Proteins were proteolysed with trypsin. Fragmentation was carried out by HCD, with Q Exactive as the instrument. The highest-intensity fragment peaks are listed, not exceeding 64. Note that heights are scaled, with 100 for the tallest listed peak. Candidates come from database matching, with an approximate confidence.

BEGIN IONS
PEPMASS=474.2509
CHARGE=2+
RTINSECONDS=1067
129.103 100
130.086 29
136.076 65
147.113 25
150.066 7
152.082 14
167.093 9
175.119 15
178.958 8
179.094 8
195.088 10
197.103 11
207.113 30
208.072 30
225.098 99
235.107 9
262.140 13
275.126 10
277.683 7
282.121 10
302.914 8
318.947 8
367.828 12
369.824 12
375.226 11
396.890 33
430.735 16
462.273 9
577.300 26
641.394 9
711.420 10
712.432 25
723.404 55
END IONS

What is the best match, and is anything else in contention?
SHGYKLDK
Certainty: high, 99%

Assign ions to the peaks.
  147.113 y1
  262.140 y2
  375.226 y3
  723.404 y6
  430.735 y7²⁺
  225.098 b2
  282.121 b3
  129.103 y1-H2O
  130.086 y1-NH3
  197.103 a2
  167.093 HG-CO internal
  195.088 HG internal
  462.273 GYKL internal
  136.076 Imm-Y

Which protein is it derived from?
Eukaryotic translation initiation factor 3 subunit B (TIF3B1, Q9C5Z1), residues 125 to 132 (other genes whose proteins hold it: 4).

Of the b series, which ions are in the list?
b2 and b3.

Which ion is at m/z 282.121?
m/z 282.121 is identified as b3, representing the first 3 residues (SHG), charge 1+.